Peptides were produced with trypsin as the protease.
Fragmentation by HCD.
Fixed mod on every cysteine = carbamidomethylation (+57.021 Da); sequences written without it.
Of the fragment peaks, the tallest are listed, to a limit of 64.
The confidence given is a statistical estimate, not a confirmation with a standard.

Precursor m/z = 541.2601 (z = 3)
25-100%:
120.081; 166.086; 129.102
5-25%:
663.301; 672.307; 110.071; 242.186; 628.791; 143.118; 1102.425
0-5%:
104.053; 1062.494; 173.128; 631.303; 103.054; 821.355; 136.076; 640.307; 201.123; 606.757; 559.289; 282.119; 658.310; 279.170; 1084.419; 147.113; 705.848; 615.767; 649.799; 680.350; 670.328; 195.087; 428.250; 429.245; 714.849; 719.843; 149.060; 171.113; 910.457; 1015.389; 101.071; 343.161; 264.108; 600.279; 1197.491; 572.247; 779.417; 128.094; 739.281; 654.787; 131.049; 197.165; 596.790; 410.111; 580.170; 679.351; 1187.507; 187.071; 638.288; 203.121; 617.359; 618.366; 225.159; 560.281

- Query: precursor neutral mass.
  From (m/z − 1.00728) × 3 we get 1620.758 Da.

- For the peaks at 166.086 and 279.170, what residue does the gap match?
  The gap amounts to 113.084; the matching residue is leucine or isoleucine (L/I) at residue mass 113.084.

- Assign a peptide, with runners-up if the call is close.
  LKGEMM(+15.99)DLQHGSLF
Posterior probability: 95%

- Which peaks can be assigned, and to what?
    166.09 y1
  279.17 y2
  560.28 y5
  242.19 b2
  428.25 b4
  559.29 b5
  821.36 b7
  1062.49 b9
  600.28 b10^2+
  628.79 b11^2+
  672.31 b12^2+
  670.33 y6-H2O
  225.16 b2-NH3
  663.30 b12-H2O^2+
  719.84 b13-H2O^2+
  173.13 int SL-CO
  187.07 int GE
  195.09 int HG
  201.12 int SL
  264.11 int HGS-H2O
  282.12 int HGS
  101.07 Q immonium
  104.05 M immonium
  110.07 H immonium
  120.08 F immonium

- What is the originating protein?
  L-lactate dehydrogenase C chain (LDHC, P07864), residues 58 to 71 (shared; other genes: 2).